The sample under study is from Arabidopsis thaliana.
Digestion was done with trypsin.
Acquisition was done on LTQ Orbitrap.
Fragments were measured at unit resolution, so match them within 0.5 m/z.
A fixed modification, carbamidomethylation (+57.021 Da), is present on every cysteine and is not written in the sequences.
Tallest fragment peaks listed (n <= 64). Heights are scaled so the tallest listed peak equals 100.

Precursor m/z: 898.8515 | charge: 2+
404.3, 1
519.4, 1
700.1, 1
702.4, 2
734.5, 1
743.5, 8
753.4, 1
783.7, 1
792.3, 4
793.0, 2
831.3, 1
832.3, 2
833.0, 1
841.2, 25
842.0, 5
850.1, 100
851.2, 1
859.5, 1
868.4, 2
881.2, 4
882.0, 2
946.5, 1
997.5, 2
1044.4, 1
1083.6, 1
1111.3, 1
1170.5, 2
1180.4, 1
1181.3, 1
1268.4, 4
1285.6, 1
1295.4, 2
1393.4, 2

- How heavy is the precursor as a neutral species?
  With 1.00728 as the proton mass, (m/z − 1.00728) × 2 = 1795.688 Da.

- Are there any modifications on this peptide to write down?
  Yes, this peptide has phosphorylation on S11.

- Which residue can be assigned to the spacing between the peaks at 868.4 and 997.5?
  Gap: 129.1 | Match: glutamate (E) | Residue mass: 129.0

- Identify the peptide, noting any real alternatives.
  #1 NVSLDSHDENS[Phospho]DQEK (confidence 0.99)

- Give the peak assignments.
  404.3 [y3]; 702.4 [y6-98]; 743.5 [y13-98^2+]; 753.4 [b7]; 792.3 [y13^2+]; 831.3 [y7-98]; 850.1 [p-98^2+]; 868.4 [b8]; 946.5 [y8-98]; 997.5 [b9]; 1170.5 [y10-98]; 1268.4 [y10]; 1285.6 [y11-98]

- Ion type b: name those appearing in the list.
  b7, b8 and b9.

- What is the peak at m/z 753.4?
  At m/z 753.4 the ion is b7, which denotes the first 7 residues (NVSLDSH), charge 1+.